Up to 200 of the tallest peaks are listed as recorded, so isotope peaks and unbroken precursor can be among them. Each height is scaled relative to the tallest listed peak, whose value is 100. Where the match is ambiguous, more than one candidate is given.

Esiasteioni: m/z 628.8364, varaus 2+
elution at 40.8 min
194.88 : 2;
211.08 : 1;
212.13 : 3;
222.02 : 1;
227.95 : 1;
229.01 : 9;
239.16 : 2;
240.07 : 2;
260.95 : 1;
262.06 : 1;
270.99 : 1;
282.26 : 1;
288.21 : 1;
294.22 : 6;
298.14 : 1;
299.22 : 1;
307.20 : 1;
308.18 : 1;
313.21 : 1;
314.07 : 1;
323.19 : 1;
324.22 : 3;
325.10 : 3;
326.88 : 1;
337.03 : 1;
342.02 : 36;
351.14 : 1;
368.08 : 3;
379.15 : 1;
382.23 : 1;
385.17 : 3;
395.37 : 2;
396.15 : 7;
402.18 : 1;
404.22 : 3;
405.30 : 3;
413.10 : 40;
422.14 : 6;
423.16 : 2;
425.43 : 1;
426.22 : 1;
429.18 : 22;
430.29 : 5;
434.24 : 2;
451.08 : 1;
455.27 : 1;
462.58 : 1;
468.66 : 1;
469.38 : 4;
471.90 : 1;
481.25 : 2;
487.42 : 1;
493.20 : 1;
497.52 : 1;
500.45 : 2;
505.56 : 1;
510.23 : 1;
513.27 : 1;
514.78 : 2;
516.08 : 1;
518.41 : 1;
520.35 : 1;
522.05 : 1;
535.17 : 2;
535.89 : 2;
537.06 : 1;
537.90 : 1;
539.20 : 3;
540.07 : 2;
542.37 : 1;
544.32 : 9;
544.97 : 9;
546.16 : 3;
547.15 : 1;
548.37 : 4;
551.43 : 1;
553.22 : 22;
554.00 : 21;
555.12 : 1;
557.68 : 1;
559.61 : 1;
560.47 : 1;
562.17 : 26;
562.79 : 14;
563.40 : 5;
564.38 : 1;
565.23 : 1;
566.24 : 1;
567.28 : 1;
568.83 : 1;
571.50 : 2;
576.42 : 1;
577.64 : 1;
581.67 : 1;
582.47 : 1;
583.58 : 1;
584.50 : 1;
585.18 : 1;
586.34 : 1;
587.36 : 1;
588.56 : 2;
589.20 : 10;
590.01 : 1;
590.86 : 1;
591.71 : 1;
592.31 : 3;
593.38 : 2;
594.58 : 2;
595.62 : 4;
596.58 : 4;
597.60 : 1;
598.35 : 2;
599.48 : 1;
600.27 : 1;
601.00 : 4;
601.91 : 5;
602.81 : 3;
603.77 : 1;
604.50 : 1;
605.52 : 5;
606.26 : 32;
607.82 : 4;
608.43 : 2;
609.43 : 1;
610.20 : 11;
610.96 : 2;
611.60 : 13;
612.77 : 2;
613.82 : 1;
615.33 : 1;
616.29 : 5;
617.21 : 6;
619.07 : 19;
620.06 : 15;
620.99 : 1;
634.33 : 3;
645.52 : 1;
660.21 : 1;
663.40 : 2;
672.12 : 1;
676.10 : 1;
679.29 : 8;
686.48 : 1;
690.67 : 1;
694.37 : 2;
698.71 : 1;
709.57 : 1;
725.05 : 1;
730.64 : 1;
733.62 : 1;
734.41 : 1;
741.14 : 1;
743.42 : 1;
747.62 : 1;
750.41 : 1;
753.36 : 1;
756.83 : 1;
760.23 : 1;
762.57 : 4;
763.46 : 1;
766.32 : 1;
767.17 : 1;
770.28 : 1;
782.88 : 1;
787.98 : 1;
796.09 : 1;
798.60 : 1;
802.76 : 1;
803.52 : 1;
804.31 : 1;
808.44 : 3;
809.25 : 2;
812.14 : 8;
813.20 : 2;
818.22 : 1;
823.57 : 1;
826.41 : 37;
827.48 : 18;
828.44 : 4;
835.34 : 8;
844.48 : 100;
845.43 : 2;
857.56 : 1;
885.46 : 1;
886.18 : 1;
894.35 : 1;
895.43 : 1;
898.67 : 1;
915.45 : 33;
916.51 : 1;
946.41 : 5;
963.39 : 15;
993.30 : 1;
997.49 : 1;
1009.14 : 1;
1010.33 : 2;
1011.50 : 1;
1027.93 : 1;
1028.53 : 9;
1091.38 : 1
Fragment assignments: 294.22 y2 +KF, 422.14 y3 +Q, 634.33 y5 +PD, 844.48 y7 +PL, 915.45 y8 +A, 1028.53 y9 +L, 229.01 b2 +NN, 342.02 b3 +L, 413.10 b4 +A, 835.34 b8, 963.39 b9 +Q, 404.22 y3-H2O, 616.29 y5-H2O, 617.21 y5-NH3, 826.41 y7-H2O, 562.79 y10-H2O²⁺, 212.13 b2-NH3, 324.22 b3-H2O, 325.10 b3-NH3, 396.15 b4-NH3, 606.26 b6-NH3, 946.41 b9-NH3, 385.17 a4, 423.16 y3 13C, 827.48 y7-H2O 13C, 845.43 y7 13C, 916.51 y8 13C
Best candidate: NNLAPLPDQKF (99%)
Mods: none
Elemental formula: C57H89N15O17
Theoretical neutral mass: 1255.6561 Da
Intensity explained: 49%
Cleavage: one end was not made by the enzyme
Order not shown by the fragments: P5-L6, P7-D8, K10-F11

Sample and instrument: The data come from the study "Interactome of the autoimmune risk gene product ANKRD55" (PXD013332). The sample was prepared from Homo sapiens. Sample details: strain: HEK293; material: cells; genotype: overexpression of FLAG-ANKRD55 isoform 001; extract: total protein extract, FLAG immunoprecipitate; method: nanoLC-MS/MS, LTQ Orbitrap XL, DDA CID. The protease here was trypsin. Fragmentation: CID. Expect fragment mass errors of up to 0.5 m/z.